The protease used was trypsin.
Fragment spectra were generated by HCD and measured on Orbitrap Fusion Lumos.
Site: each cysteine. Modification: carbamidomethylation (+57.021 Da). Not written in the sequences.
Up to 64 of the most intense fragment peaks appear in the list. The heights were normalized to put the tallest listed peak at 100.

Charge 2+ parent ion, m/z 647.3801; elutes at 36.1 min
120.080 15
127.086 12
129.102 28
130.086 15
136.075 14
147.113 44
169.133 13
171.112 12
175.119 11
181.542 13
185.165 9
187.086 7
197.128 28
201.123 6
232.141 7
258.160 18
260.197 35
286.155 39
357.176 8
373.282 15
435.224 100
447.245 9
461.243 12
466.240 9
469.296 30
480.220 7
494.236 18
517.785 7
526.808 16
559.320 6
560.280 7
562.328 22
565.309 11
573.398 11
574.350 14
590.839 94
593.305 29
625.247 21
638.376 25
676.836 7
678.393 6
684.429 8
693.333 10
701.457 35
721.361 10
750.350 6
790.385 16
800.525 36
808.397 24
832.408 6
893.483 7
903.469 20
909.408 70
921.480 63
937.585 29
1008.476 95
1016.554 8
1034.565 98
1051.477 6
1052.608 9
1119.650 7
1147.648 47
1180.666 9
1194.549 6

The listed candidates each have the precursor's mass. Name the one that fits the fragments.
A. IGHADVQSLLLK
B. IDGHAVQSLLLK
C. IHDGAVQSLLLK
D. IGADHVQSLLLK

IGADHVQSLLLK, option D. Compare the matched b and y ions: 19 for A, 17 for B, 17 for C and 24 for D.

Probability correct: 99%
Peak assignments: 147.113 -> y1 | 260.197 -> y2 | 373.282 -> y3 | 573.398 -> y5 | 701.457 -> y6 | 800.525 -> y7 | 937.585 -> y8 | 469.296 -> y8++ | 1052.608 -> y9 | 526.808 -> y9++ | 562.328 -> y10++ | 1180.666 -> y11 | 590.839 -> y11++ | 171.112 -> b2 | 357.176 -> b4 | 494.236 -> b5 | 593.305 -> b6 | 721.361 -> b7 | 808.397 -> b8 | 921.480 -> b9 | 461.243 -> b9++ | 1034.565 -> b10 | 517.785 -> b10++ | 1147.648 -> b11 | 129.102 -> y1-H2O | 130.086 -> y1-NH3 | 684.429 -> y6-NH3 | 790.385 -> b8-H2O | 903.469 -> b9-H2O | 1016.554 -> b10-H2O | 466.240 -> a5 | 565.309 -> a6 | 893.483 -> a9 | 1119.650 -> a11 | 638.376 -> parent-H2O++ | 201.123 -> int(SL) | 480.220 -> int(DHVQ)